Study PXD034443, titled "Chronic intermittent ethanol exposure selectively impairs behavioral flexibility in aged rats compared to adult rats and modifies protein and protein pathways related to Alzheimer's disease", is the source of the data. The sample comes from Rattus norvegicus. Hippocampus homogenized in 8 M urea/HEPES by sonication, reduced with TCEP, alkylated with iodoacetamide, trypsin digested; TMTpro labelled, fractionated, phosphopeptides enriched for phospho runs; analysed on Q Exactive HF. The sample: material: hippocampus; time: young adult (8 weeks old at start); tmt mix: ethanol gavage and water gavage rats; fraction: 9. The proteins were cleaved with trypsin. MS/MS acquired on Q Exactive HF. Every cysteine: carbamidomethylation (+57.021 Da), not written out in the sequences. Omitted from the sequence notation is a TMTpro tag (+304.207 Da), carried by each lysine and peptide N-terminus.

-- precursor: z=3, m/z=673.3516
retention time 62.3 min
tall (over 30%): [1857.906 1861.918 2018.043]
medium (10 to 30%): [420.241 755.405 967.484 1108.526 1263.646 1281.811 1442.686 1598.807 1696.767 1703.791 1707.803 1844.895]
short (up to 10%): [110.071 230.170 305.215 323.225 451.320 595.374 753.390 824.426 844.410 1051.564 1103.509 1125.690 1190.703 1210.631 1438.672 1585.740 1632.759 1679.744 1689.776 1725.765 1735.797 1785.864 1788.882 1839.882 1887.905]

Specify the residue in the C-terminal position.
Lysine, K.

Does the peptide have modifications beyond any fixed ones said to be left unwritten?
No, none to report.

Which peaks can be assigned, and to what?
451.32 y1 +K, 595.37 y3 +GS, 755.41 y4 +C, 967.48 y6 +PD, 1598.81 y11, 420.24 b1 +D, 753.39 b3 +WF, 824.43 b4 +A, 1051.56 b6 +AR, 1263.65 b8 +PD, 2018.04 precursor, 305.22 whole tag

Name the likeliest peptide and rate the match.
* DWFAARPDCGSK - 0.99

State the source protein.
F-box protein 44 (Fbxo44, D4A6R1), residues 252 to 263.

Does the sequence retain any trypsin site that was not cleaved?
No, none.

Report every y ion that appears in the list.
y1, y3, y4, y6 and y11.